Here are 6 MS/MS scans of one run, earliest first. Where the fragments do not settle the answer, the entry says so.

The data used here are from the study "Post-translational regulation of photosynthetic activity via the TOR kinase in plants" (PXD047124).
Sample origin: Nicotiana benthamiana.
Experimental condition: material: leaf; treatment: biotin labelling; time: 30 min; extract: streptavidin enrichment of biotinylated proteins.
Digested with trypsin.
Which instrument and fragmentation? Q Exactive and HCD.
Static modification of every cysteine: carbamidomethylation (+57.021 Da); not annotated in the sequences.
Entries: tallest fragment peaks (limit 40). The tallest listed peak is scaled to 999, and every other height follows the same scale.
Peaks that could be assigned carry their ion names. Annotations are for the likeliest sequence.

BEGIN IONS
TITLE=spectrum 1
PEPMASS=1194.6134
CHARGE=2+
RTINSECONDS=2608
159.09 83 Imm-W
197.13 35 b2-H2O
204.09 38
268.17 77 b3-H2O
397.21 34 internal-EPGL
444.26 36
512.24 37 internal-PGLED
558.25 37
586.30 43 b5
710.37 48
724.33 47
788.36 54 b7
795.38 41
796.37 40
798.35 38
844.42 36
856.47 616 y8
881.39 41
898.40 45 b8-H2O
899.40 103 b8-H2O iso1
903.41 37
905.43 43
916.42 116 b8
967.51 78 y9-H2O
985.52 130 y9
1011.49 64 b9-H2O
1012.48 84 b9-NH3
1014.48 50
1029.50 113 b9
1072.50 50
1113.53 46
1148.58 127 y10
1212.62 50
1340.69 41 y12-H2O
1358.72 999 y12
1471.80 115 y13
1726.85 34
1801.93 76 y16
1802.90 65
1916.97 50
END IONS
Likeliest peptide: ITAWNSDQLPIYEPGLEDVVK at M+1
Estimated probability: 90%
Other candidates: nothing close
Chemical formula: C109H167N25O35
Calculated monoisotopic mass: 2386.2056 Da

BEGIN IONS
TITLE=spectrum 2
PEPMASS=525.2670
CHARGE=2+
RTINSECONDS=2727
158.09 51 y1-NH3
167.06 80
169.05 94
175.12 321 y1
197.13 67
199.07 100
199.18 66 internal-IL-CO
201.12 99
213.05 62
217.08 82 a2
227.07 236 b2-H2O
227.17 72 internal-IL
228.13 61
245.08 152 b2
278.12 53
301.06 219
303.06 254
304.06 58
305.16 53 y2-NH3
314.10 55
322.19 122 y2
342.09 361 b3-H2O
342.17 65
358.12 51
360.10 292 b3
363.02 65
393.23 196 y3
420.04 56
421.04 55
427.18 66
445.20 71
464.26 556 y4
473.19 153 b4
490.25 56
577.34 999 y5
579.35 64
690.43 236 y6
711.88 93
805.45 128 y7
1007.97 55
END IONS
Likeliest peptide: [Formyl]-DTDILAAFR
Estimated probability: 85%
Other candidates: nothing close
Chemical formula: C46H72N12O16
Calculated monoisotopic mass: 1048.5189 Da
Error: +0.5 ppm

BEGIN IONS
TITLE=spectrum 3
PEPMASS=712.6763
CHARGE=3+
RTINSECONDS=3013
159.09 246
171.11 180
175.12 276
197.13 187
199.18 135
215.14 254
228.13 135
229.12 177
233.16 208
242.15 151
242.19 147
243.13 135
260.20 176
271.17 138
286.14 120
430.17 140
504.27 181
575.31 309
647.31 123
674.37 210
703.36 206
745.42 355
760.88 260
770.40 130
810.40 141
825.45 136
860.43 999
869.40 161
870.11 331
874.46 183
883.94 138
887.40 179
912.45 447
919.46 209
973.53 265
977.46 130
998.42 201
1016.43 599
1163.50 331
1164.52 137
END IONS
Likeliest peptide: no confident match

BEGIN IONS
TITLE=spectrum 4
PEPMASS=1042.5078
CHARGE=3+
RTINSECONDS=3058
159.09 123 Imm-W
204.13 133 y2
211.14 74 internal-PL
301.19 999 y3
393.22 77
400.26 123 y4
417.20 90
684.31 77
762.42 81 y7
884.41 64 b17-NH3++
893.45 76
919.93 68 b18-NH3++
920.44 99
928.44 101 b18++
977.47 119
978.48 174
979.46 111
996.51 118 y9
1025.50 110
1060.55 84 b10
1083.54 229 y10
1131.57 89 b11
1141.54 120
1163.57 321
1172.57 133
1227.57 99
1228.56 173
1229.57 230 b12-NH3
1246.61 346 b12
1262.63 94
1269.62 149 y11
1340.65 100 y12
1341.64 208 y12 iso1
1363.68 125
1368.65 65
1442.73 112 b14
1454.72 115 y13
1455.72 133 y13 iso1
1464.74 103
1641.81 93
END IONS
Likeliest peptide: GPLENLADHLADPVNNNAWSYATNFVPGK at M+1
Estimated probability: 85%
Other candidates: nothing close
Chemical formula: C140H206N38O44
Calculated monoisotopic mass: 3123.5050 Da

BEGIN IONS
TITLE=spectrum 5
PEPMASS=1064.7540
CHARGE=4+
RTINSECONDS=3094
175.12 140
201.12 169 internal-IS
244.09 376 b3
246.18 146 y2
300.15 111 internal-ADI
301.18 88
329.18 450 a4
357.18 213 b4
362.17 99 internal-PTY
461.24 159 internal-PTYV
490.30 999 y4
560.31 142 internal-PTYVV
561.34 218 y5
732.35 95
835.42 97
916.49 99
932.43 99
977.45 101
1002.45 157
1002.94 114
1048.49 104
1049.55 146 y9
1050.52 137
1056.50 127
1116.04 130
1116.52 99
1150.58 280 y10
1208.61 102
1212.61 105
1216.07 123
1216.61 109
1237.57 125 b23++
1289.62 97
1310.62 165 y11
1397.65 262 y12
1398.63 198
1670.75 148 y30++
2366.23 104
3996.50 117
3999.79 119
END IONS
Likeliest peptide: GADIPTYVVGVN[Deamidated]EQDYSHEVADIISNASCTTNCLAPFVK
Estimated probability: 55%
Other candidates: GADIPTYVVGVNEQ[Deamidated]DYSHEVADIISNASCTTNCLAPFVK, 15%; GADIPTYVVGVNEQDYSHEVADIISN[Deamidated]ASCTTNCLAPFVK, 10%; GADIPTYVVGVNEQDYSHEVADIISNASCTTNCLAPFVK at M+1, 10%

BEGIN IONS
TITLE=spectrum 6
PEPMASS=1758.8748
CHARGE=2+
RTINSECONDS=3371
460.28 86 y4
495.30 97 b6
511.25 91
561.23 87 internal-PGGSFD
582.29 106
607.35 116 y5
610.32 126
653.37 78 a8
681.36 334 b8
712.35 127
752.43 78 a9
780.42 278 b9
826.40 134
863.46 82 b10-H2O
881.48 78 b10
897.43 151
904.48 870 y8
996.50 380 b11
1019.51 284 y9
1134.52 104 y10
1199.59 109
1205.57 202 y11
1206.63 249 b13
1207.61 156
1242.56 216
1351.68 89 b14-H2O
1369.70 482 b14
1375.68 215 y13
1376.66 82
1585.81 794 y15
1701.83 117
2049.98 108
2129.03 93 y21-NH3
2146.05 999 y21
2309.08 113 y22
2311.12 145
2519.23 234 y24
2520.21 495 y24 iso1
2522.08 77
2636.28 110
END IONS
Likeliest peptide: VAGGPLGEVTDPLYPGGSFDPLGLADDPEAFAELK at M+2
Estimated probability: 90%
Other candidates: nothing close
Chemical formula: C160H240N36O53
Calculated monoisotopic mass: 3513.7191 Da